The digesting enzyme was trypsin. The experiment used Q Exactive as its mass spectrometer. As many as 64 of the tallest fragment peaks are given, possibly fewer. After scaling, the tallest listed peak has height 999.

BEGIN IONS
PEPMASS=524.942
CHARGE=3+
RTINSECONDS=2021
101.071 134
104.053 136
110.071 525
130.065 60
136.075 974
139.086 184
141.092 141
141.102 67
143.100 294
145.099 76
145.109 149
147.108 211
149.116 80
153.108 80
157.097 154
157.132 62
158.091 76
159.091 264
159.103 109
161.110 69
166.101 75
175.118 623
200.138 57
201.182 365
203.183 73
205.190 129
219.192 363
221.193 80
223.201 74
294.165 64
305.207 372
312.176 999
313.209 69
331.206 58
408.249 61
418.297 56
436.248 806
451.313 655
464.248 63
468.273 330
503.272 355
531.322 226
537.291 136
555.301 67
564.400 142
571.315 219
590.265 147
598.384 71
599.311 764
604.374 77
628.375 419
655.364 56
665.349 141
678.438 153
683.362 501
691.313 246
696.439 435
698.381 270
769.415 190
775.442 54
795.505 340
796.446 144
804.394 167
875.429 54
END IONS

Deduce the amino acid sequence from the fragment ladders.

For the precursor at m/z 524.942 in charge state 3+, the neutral mass is 1571.804 Da.

We read the y series from the C-terminus, starting from water plus a proton (19.018):
y1 175.118: +156.100 = R
y2 312.176: +137.058 = H
y4 590.265: +278.089 = possibly D + Y, or F + M, or M + M(+15.99) (order not shown)
y5 691.313: +101.048 = T
y6 804.394: +113.081 = L/I
y7 875.429: +71.035 = A
The whole peptide (MH+) lies 697.38 above the last y ion, matching an unresolved gap

b series, reading in from the N-terminus, initial value a proton (1.007):
b1 436.248: +435.241 = M with the terminal +304.21
b2 599.311: +163.063 = Y
b3 698.381: +99.070 = V
b4 769.415: +71.034 = A

Putting the steps together: [+304.2054]-MYVALT{278.089}HR. This is not a full sequence. Any L could be I.

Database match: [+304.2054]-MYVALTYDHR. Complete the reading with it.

278.089 Da is YD, whose residues add up to 278.090.
The peptide's calculated mass is 1571.807 Da.

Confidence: very high
Peaks accounted for: {"immonium M": 104.053, "immonium H": 110.071, "immonium Y": 136.075, "y1-17": 158.091, "y1": 175.118, "y2-18": 294.165, "y2": 312.176, "b1": 436.248, "a2": 571.315, "y4": 590.265, "b2": 599.311, "y5": 691.313, "b3": 698.381, "b4": 769.415, "y6": 804.394, "y7": 875.429}